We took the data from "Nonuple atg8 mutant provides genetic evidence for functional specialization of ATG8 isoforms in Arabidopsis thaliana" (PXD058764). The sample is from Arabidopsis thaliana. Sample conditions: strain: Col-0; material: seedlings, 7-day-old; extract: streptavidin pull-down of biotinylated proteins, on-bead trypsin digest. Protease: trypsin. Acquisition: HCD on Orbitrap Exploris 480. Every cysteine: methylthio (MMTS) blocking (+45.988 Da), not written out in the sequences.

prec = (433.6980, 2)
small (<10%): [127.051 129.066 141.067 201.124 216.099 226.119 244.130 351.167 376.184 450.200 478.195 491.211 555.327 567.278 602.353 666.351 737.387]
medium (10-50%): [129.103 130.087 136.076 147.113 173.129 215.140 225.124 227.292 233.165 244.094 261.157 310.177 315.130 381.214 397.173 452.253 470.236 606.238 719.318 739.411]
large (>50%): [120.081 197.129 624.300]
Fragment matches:
120.081 → imm(F)
233.165 → a2
147.113 → y1
129.103 → y1-18
606.238 → b5
261.157 → b2
719.318 → y6
130.087 → y1-17
376.184 → b3
491.211 → b4
244.130 → y2-17
Peptide call: FLDDDNK (very likely)
Molecular formula: C37H55N9O15
Calculated mass: 865.3818 Da
Precursor mass error: -0.4 ppm
Cleavages seen: 6 of 6
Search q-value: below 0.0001
Residues whose order the peaks leave open: none